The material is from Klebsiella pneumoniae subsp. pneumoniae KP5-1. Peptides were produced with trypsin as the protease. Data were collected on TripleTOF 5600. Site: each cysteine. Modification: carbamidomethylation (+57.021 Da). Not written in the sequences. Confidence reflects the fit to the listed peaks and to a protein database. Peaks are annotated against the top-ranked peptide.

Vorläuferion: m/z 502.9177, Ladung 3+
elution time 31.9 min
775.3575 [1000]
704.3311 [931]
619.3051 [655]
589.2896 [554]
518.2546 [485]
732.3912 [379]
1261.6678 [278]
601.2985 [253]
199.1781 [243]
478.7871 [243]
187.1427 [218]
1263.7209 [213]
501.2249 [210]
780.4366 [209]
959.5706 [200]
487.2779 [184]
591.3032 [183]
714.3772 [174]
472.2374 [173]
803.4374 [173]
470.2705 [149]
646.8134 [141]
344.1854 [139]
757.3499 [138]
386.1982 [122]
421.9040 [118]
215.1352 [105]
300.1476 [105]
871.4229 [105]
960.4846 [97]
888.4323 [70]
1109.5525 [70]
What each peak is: 187.1427 a2, 215.1352 b2, 386.1982 y3-NH3, 472.2374 b5, 501.2249 y4-NH3, 518.2546 y4, 589.2896 y5, 591.3032 a6, 601.2985 b6-H2O, 619.3051 b6, 646.8134 y12++, 704.3311 y6, 714.3772 b7-H2O, 732.3912 b7, 757.3499 y7-H2O, 775.3575 y7, 803.4374 b8, 871.4229 y8-NH3, 888.4323 y8
Possible sequences:
1) TIAADFLADADQQK: confident, 99%
PTMs: none
Precursor mass error: -3.3 ppm
Matched intensity: 73%
Backbone bonds with an ion: 7 of 13
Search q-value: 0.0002